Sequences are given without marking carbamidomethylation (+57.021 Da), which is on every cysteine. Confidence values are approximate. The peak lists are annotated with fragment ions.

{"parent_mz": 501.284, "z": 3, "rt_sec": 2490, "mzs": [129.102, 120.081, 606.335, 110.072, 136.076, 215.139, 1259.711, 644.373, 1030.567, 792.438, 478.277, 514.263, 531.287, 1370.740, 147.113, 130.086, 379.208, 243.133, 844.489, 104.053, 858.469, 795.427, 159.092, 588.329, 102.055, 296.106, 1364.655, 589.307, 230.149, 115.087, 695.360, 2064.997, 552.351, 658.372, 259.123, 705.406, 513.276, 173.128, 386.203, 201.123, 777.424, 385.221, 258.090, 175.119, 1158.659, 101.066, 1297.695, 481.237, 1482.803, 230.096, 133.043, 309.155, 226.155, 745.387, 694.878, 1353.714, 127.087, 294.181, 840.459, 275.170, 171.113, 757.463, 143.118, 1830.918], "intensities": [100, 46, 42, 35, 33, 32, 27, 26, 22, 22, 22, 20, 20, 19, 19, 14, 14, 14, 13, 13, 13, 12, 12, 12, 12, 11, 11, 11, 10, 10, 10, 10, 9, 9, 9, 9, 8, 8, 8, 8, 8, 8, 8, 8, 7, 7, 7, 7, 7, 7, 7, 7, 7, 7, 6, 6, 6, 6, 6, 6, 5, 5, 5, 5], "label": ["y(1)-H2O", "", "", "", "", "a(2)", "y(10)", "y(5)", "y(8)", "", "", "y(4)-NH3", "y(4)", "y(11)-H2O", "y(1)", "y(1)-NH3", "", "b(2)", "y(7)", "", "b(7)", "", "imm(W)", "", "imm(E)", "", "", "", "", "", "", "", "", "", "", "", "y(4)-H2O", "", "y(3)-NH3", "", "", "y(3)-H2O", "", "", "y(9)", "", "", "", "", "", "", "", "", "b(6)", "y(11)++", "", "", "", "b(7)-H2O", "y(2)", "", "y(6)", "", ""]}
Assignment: LETKWSLLQQQK 0.99
Modifications: none
Matched intensity: 46%
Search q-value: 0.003
Organism: Mus musculus
Precursor neutral mass: 1500.830 Da
Peptide ends: one end was not made by the enzyme

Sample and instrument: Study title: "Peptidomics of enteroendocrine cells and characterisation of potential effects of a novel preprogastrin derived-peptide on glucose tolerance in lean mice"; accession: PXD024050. Sample species: Mus musculus. Proteins were subjected to digestion with trypsin. The data come from Q Exactive.